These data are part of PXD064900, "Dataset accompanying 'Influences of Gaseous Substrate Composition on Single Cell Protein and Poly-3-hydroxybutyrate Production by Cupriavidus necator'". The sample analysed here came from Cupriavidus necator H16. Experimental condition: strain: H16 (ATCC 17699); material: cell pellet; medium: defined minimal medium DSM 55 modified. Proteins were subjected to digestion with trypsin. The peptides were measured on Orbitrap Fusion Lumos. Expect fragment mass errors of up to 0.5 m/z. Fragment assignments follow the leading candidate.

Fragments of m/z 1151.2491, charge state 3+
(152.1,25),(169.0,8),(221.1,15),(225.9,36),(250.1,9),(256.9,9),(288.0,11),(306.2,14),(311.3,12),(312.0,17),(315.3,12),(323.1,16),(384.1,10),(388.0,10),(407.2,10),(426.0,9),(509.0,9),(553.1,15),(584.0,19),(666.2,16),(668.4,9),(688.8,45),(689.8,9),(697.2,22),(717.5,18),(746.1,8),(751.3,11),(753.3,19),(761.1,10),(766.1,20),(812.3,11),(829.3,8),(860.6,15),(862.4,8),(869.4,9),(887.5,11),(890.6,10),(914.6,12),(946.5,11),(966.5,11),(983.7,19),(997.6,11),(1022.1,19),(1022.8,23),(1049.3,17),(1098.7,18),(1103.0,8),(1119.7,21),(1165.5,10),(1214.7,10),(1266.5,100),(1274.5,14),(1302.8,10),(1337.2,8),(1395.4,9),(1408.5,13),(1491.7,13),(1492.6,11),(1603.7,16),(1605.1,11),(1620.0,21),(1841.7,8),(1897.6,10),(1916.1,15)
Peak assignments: y3 = 315.3; y11 = 869.4; y13 = 997.6; y14 = 1098.7; y16 = 1266.5; b7 = 751.3; b14 = 1491.7; b15 = 1620.0; b18 = 1916.1; b19^2 = 1022.8; b35^2 = 1605.1; b3-NH3 = 311.3; b4-H2O = 407.2; b20-H2O^2 = 1049.3; b14+i = 1492.6
Hits:
1. QQAPQPTSPTQQAQQPAQQAAPATAGAAGAAAAAAPK (confidence 90%)
Modifications: none
Chemical formula: C145H235N47O51
Calculated mass: 3450.7240 Da
Error: +0.4 ppm
Bond coverage: 11 of 36
Source protein: Hypothetical membrane spanning protein (H16_A0446, Q0KEH5)
Location: 47-83
Neutral mass: 3450.725 Da
Order taken from the database: Q1-T7, S8-Q14, P16-Q18, P22-A23, A25-G26, A27-A34, P36-K37